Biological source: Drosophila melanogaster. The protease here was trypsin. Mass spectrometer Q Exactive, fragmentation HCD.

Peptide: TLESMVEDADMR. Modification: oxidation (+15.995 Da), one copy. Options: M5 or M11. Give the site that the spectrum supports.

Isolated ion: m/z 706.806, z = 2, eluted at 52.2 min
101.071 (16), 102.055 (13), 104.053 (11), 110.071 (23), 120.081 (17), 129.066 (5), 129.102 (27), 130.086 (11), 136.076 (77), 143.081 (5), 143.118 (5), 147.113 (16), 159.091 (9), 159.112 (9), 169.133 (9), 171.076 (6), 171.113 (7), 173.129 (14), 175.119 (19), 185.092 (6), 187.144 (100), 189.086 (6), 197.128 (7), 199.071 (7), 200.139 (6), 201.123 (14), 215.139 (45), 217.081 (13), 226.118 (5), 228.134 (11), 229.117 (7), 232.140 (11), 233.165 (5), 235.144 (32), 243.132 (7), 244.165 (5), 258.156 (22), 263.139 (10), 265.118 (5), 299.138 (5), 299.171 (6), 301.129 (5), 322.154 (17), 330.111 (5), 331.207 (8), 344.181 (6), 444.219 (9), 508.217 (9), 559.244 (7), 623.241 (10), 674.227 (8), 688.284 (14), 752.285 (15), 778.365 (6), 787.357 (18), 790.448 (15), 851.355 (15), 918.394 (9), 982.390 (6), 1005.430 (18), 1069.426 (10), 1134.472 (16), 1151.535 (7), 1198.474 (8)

Assigned site M11: TLESMVEDADM(ox)R. The ion evidence from y2 at 322.154, y6 at 752.285 and y7 at 851.355 matches a modified M11 and not a modification on M5.

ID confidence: 99%
Explained peaks: y1 = 175.119, y2 = 322.154, y4 = 508.217, y5 = 623.241, y6 = 752.285, y7 = 851.355, y8 = 982.390, y9 = 1069.426, y10 = 1198.474, b2 = 215.139, b3 = 344.181, y2-CH4SO = 258.156, y4-CH4SO = 444.219, y5-CH4SO = 559.244, y6-CH4SO = 688.284, y7-CH4SO = 787.357, y8-CH4SO = 918.394, y9-CH4SO = 1005.430, y10-CH4SO = 1134.472, b2-H2O = 197.128, a2 = 187.144, Imm-E = 102.055, Imm-M = 104.053